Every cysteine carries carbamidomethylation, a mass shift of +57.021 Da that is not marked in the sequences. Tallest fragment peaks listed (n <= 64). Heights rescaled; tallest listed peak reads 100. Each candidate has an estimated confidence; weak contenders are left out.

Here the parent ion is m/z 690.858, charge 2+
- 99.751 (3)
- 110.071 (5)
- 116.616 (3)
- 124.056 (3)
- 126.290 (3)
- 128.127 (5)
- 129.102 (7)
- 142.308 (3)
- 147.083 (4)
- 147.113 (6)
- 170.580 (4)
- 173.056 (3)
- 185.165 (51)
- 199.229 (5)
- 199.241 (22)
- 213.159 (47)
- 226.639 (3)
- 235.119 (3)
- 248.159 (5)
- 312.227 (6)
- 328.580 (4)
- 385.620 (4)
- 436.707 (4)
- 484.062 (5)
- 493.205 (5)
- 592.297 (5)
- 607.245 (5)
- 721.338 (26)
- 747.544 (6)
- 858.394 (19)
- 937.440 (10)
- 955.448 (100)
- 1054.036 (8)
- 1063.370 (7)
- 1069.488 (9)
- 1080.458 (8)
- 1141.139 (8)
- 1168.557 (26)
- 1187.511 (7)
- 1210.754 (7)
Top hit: LVVNPHEENTTK
Confidence: firm
Other contenders: nothing close
PTMs: none; Elemental formula: C59H97N17O21; Bonds covered: 8 of 11; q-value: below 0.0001; Source protein: Putative nadh-ubiquinone oxidoreductase 1, chain (G4VRD9); Location: 34-45
Marked peaks:
mz,ion
955.448,y8
185.165,a2
213.159,b2
1168.557,y10
721.338,y6
858.394,y7
937.440,y8-H2O
1069.488,y9
129.102,y1-H2O
147.113,y1
312.227,b3
493.205,int(PHEE)
592.297,y5
607.245,int(PHEEN)
248.159,y2
110.071,immonium H
235.119,int(PH)

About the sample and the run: The sample is from Schistosoma mansoni. Experimental condition: material: esophageal fragment of adult worm; time: adult, 45 days after mouse infection. Digested with trypsin. Tandem mass spectra were obtained on Q Exactive HF.